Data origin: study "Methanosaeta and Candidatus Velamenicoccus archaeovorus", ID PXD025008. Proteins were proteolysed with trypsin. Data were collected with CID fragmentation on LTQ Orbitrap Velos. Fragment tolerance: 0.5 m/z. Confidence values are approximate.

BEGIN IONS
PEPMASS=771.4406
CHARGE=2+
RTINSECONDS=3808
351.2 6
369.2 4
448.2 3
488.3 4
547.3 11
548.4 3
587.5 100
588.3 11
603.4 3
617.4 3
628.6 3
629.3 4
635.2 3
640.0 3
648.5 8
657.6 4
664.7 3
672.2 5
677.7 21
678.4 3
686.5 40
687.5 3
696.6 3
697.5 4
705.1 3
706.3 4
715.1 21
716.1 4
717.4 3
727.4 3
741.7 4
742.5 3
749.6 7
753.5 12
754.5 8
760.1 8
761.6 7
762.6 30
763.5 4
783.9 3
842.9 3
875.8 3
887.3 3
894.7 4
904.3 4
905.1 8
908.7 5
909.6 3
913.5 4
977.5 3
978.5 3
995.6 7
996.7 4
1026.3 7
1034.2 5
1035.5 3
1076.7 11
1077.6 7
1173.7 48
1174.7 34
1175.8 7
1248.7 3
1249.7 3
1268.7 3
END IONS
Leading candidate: IGPTPPAFLTPGVFK
Posterior probability: 99%
Molecular formula: C76H116N16O18; Theoretical neutral mass: 1540.8654 Da; Matched intensity: 67%; Bond coverage: 7 of 14; Order not fixed by the main ion series: P3-T4, P6-L9, P11-V13, F14-K15
Fragment matches: 547.3 y5 | 648.5 y6 | 1076.7 y10 | 1173.7 y11 | 587.5 y11^2+ | 686.5 y13^2+ | 715.1 y14^2+ | 369.2 b4 | 995.6 b10 | 1248.7 b13 | 677.7 y13-H2O^2+ | 351.2 b4-H2O | 448.2 b5-H2O | 977.5 b10-H2O | 753.5 a8 | 762.6 p-H2O^2+ | 548.4 y5 isotope | 996.7 b10 isotope | 1077.6 y10 isotope | 1174.7 y11 isotope